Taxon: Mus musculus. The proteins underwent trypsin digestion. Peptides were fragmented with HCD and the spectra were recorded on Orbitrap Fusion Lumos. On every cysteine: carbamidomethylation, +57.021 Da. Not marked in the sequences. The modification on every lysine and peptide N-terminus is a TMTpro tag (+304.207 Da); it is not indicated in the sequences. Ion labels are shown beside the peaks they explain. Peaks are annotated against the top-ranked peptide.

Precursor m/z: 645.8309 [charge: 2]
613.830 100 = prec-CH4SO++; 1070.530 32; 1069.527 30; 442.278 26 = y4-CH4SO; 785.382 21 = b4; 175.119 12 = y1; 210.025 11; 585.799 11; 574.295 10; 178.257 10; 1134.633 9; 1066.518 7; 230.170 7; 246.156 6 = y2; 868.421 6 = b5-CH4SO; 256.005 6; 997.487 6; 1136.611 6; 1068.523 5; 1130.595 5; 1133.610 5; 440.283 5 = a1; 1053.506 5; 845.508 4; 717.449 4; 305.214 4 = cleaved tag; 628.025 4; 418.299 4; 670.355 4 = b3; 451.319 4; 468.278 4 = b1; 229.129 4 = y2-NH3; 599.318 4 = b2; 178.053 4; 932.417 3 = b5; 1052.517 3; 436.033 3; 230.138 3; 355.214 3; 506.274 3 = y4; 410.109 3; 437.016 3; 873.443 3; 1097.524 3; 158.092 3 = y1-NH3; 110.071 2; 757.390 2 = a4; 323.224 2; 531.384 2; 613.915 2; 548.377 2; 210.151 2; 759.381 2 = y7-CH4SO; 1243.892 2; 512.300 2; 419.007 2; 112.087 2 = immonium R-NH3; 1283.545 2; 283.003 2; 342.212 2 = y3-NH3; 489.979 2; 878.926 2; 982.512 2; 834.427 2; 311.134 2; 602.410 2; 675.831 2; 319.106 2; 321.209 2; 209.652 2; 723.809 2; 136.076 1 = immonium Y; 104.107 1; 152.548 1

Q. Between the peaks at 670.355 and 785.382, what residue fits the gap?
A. Here the gap is 115.027, a match for aspartate (D) with its residue mass of 115.027.

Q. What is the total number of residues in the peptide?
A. 8 residues.

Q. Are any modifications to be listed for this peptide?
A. Yes, it is modified: oxidation on M5.

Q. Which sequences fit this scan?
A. YMADM(+15.99)IAR
Certainty: secure
Probably co-isolated: LLADQAEAR, charge 2, m/z 645.87; its peaks: b2 531.384, y5 574.295, b4 717.449, b5 845.508, y8 873.443